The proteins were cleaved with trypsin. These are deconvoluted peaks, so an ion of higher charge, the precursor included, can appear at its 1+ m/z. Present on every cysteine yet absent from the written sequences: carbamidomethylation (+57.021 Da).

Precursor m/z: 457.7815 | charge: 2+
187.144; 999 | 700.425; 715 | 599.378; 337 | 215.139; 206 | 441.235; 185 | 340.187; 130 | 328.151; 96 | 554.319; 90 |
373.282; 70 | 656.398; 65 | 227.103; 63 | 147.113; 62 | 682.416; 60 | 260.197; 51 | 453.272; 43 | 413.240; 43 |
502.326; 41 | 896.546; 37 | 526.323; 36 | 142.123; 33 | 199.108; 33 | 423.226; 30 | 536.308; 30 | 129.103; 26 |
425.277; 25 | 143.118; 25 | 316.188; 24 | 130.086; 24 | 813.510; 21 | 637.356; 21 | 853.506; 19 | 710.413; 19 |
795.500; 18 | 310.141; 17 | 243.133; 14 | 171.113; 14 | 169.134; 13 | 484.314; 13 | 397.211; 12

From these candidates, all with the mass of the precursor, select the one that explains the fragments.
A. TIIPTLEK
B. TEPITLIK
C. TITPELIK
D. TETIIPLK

The answer is C.

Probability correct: 99%
Assignments: 187.144 -> a2, 700.425 -> y6, 599.378 -> y5, 215.139 -> b2, 441.235 -> internal ITPE, 340.187 -> internal PEL, 328.151 -> internal TPE, 373.282 -> y3, 227.103 -> internal PE, 147.113 -> y1, 682.416 -> y6-H2O, 260.197 -> y2, 453.272 -> internal PELI, 413.240 -> b4, 502.326 -> y4, 199.108 -> internal TP, 129.103 -> y1-H2O, 316.188 -> b3, 130.086 -> y1-NH3, 813.510 -> y7, 637.356 -> b6-H2O, 795.500 -> y7-H2O, 310.141 -> internal TPE-H2O, 243.133 -> internal EL, 171.113 -> internal TP-CO, 484.314 -> y4-H2O